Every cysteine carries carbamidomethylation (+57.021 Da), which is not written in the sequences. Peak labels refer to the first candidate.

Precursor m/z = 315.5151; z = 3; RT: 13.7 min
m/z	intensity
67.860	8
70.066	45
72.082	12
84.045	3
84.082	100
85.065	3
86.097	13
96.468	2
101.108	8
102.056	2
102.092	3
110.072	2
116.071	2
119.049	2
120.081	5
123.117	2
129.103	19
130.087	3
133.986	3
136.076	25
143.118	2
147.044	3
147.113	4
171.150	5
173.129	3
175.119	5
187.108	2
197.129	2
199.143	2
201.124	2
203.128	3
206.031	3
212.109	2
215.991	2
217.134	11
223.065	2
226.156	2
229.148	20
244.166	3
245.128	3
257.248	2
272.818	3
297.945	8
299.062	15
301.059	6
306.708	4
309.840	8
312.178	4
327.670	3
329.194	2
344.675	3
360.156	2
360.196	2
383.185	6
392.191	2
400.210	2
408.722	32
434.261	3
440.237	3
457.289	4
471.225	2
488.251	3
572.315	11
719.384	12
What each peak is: 147.11: y1 +K; 244.17: y2 +P; 457.29: y4 +GR; 229.15: y4²⁺; 572.32: y5 +D; 719.38: y6 +F; 360.20: y6²⁺; 408.72: y7²⁺ +P; 272.82: y7³⁺; 226.16: b2 +KP; 488.25: b4 +FD; 129.10: y1-H2O; 130.09: y1-NH3; 400.21: y7-NH3²⁺; 471.23: b4-NH3; 101.11: a1; 309.84: prec-NH3³⁺; 360.16: int(PFD); 70.07: immonium P; 84.08: immonium K-NH3; 120.08: immonium F
Putative IDs:
* KPFDGRPK (confidence 99%)
Modifications: none | Precursor error: -0.5 ppm | Backbone bonds with an ion: 6 of 7 | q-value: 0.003 | Observed mass: 943.523 Da | Order not shown by the fragments: G5-R6

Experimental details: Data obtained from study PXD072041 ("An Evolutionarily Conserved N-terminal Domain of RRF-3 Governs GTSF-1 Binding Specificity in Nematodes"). Organisms in this study: Caenorhabditis briggsae and Pristionchus pacificus. The digest was prepared with trypsin. Spectra were recorded on Q Exactive Plus using HCD fragmentation.